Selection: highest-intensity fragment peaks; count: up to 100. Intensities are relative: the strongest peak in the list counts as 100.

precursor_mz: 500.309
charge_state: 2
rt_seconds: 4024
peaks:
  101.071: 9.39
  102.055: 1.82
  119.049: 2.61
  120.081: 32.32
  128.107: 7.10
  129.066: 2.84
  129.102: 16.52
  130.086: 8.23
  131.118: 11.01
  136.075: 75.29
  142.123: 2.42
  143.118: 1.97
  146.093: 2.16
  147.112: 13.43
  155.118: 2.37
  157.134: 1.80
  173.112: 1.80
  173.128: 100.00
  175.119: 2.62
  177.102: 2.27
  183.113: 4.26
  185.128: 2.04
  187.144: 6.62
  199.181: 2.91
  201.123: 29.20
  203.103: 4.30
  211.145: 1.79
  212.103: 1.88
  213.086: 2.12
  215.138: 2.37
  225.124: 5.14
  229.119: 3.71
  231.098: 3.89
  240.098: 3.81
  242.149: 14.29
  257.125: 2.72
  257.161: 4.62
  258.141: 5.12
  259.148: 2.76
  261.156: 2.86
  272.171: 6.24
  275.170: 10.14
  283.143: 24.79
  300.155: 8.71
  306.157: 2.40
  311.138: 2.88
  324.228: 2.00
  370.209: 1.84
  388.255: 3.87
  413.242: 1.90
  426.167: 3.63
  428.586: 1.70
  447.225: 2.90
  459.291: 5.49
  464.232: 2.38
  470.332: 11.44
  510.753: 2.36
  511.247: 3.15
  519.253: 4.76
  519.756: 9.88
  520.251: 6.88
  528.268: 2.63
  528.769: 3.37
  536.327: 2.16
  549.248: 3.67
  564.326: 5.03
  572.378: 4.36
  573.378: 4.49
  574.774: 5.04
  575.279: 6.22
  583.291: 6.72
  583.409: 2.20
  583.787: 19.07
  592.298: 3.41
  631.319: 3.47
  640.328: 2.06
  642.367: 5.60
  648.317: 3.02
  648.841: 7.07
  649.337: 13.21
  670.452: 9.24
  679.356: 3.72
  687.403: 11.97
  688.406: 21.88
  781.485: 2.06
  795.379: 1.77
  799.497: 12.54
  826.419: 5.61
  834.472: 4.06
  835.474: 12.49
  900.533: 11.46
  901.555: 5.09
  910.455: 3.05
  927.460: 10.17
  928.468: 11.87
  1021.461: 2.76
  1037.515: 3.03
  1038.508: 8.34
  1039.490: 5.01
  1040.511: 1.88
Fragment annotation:
m/z 102.055: imm. E
m/z 129.102: y1-H2O
m/z 130.086: y1-NH3
m/z 147.112: y1
m/z 173.128: a2
m/z 183.113: b2-H2O
m/z 201.123: b2
m/z 324.228: internal LPL
m/z 470.332: y4
m/z 583.409: y5
m/z 670.452: y6
m/z 781.485: y7-H2O
m/z 799.497: y7
m/z 900.533: y8
Call: VTESLPLLK
Estimated probability: 99%
Modified residues: none | Formula: C46H82N10O14 | Theoretical neutral mass: 998.6012 Da | Share of listed intensity explained: 29% | Cleavages seen: 6 of 8 | Observed mass: 998.603 Da | Residues the ladder does not order: P6-L8
Another precursor seems to contribute: YFDIAIQK [z=2] - y2 275.170, b2 311.138, y3 388.255, b3 426.167, y4 459.291, y5 572.378, y6 687.403, y7 834.472

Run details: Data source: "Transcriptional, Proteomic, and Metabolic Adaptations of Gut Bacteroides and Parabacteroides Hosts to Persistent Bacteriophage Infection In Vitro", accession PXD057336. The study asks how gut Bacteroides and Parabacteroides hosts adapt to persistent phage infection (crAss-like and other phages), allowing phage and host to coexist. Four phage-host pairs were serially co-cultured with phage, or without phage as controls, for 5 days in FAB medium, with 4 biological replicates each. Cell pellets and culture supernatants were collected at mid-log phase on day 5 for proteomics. Cleavage enzyme: trypsin. Fragmentation: HCD; instrument: Orbitrap Exploris 480.